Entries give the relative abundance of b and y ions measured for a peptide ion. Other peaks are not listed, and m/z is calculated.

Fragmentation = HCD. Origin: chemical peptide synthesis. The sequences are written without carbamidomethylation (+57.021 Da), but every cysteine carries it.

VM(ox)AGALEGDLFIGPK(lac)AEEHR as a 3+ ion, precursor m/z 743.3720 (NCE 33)
175.119	10	y1
247.111	15	b2
312.178	12	y2
318.148	5	b3
375.170	2	b4
421.212	1	y6^2
441.220	6	y3
446.207	5	b5
469.738	16	y7^2
498.249	21	y8^2
554.791	4	y9^2
559.291	6	b6
570.263	8	y4
628.325	3	y10^2
641.300	16	y5
684.867	1	y11^2
688.333	3	b7
770.891	1	y13^2
835.413	1	y14^2
841.416	6	y6
860.382	16	b9
894.448	1	b17^2
927.473	1	y16^2
938.469	36	y7
955.984	1	y17^2
973.466	7	b10
991.503	2	y18^2
995.490	100	y8
1108.575	30	y9
1120.534	2	b11
1255.643	22	y10
1368.727	4	y11
1483.754	2	y12
1540.775	5	y13
1669.818	2	y14

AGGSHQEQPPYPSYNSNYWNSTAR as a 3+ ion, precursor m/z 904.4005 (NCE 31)
129.066	1	b2
175.119	18	y1
186.087	2	b3
246.156	7	y2
398.173	22	b8^2
410.178	4	b5
434.236	18	y4
446.699	19	b9^2
495.225	35	b10^2
538.237	11	b6
548.279	30	y5
576.757	7	b11^2
625.283	5	b12^2
667.279	14	b7
731.821	1	y12^2
734.358	27	y6
780.347	22	y13^2
795.338	100	b8
861.879	1	y14^2
892.391	6	b9
897.421	42	y7
910.405	5	y15^2
958.932	27	y16^2
989.422	2	b18^2
989.444	1	b10
1011.464	25	y8
1082.461	4	b19^2
1098.496	6	y9
1151.512	17	y19^2
1152.507	30	b11
1212.539	27	y10
1263.557	1	y21^2
1375.603	10	y11
1462.635	12	y12
1499.655	1	b14
1559.687	19	y13
1722.751	2	y14
1977.836	1	b18

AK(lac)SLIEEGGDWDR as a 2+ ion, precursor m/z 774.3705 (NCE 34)
175.119	56	y1
272.160	61	b2
290.146	6	y2
359.193	49	b3
472.277	7	b4
476.225	40	y3
591.252	3	y4
648.274	7	y5
705.295	40	y6
834.338	37	y7
963.380	76	y8
1076.464	68	y9
1189.548	34	y10
1276.580	100	y11

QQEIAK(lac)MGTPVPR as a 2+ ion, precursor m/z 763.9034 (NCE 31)
175.119	100	y1
257.124	38	b2
272.172	58	y2
386.167	15	b3
468.293	32	y4
479.263	15	y8^2
499.251	8	b4
530.261	1	b9^2
569.341	26	y5
571.324	2	y10^2
626.362	35	y6
757.403	54	y7
770.404	12	b6
901.445	3	b7
957.519	32	y8
1028.556	53	y9
1059.514	1	b9
1141.640	31	y10
1156.567	6	b10
1270.682	25	y11
1398.741	3	y12

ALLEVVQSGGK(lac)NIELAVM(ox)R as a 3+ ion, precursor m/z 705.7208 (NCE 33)
175.119	100	y1
185.128	17	b2
211.115	1	y3^2
298.213	9	b3
322.154	5	y2
421.223	6	y3
427.255	8	b4
492.260	11	y4
526.324	6	b5
605.344	13	y5
625.392	4	b6
734.387	22	y6
753.451	2	b7
847.471	6	y7
897.504	6	b9
954.525	2	b10
961.514	8	y8
1154.642	2	b11
1362.705	2	y12

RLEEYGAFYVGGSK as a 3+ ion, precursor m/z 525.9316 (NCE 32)
147.113	59	y1
234.145	22	y2
264.642	4	b4^2
291.166	22	y3
305.663	11	y6^2
346.174	10	b5^2
348.188	94	y4
379.198	22	y7^2
410.203	21	b7^2
447.256	86	y5
528.278	84	b4
610.320	100	y6
691.341	20	b5
748.362	87	b6
757.388	68	y7
819.400	83	b7
828.425	13	y8
885.446	23	y9
966.468	37	b8
1129.531	5	b9

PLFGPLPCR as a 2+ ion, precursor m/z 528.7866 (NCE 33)
175.119	27	y1
211.144	42	b2
321.673	5	y5^2
358.213	5	b3
432.202	16	y3
642.339	30	y5
699.361	48	y6
846.429	100	y7
959.513	20	y8

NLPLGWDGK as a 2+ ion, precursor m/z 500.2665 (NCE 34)
147.113	71	y1
204.134	35	y2
228.134	29	b2
319.161	23	y3
386.703	28	y7^2
562.262	53	y5
675.346	36	y6
772.399	100	y7

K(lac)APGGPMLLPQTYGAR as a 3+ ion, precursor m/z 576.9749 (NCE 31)
175.119	47	y1
246.156	5	y2
290.658	13	b6^2
303.178	4	y3
356.178	3	b7^2
369.213	10	b3
396.704	45	y7^2
453.246	2	y8^2
466.241	18	y4
469.262	9	b9^2
483.256	18	b5
567.289	24	y5
575.308	3	y10^2
580.309	4	b6
695.347	8	y6
711.349	28	b7
742.384	1	b14^2
792.400	100	y7
824.433	26	b8
905.484	6	y8
937.518	13	b9
1018.568	3	y9
1149.609	1	y10
1360.704	1	y13

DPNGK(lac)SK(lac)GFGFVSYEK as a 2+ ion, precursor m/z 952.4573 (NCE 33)
147.113	67	y1
213.087	35	b2
276.155	27	y2
327.130	18	b3
384.151	37	b4
439.219	26	y3
526.251	100	y4
584.267	35	b5
625.319	50	y5
671.299	14	b6
829.409	49	y7
1033.499	58	y9
1233.615	24	y10
1320.647	31	y11